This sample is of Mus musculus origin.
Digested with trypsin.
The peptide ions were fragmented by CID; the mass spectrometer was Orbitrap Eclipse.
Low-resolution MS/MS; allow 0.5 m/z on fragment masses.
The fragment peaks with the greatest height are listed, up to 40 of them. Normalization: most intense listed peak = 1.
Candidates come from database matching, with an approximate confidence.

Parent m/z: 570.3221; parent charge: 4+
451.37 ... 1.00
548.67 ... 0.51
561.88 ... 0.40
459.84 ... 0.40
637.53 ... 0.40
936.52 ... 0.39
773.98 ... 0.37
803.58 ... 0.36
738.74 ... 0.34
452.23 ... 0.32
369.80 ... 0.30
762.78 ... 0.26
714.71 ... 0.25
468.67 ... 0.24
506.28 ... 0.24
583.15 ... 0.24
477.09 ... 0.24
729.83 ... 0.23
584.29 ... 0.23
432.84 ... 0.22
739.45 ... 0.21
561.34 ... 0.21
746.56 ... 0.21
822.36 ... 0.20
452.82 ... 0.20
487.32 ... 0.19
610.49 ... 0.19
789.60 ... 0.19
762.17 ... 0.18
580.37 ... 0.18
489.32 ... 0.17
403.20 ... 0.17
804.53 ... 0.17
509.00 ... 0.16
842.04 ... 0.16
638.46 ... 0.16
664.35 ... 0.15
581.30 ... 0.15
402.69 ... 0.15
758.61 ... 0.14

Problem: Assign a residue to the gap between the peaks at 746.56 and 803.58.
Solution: The observed gap, 57.02, agrees with the residue mass of glycine (G), 57.02.

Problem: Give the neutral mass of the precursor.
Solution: In daltons, 2277.259, from (m/z − 1.00728) × 4.

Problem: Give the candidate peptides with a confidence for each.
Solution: (+304.21)-FMYGPLDVVTLTGEK(+304.21) (confidence 99%)

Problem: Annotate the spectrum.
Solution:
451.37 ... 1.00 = y1
548.67 ... 0.51 = ?
561.88 ... 0.40 = ?
459.84 ... 0.40 = ?
637.53 ... 0.40 = y3
936.52 ... 0.39 = ?
773.98 ... 0.37 = ?
803.58 ... 0.36 = b4
738.74 ... 0.34 = y11^2 or y4
452.23 ... 0.32 = y1 13C
369.80 ... 0.30 = y4^2
762.78 ... 0.26 = ?
714.71 ... 0.25 = b10^2
468.67 ... 0.24 = ?
506.28 ... 0.24 = ?
583.15 ... 0.24 = ?
477.09 ... 0.24 = y6^2
729.83 ... 0.23 = ?
584.29 ... 0.23 = ?
432.84 ... 0.22 = ?
739.45 ... 0.21 = ?
561.34 ... 0.21 = ?
746.56 ... 0.21 = b3
822.36 ... 0.20 = ?
452.82 ... 0.20 = ?
487.32 ... 0.19 = ?
610.49 ... 0.19 = ?
789.60 ... 0.19 = ?
762.17 ... 0.18 = b11-H2O^2
580.37 ... 0.18 = y2
489.32 ... 0.17 = ?
403.20 ... 0.17 = ?
804.53 ... 0.17 = b4 13C
509.00 ... 0.16 = ?
842.04 ... 0.16 = ?
638.46 ... 0.16 = y3 13C
664.35 ... 0.15 = b9^2
581.30 ... 0.15 = ?
402.69 ... 0.15 = ?
758.61 ... 0.14 = ?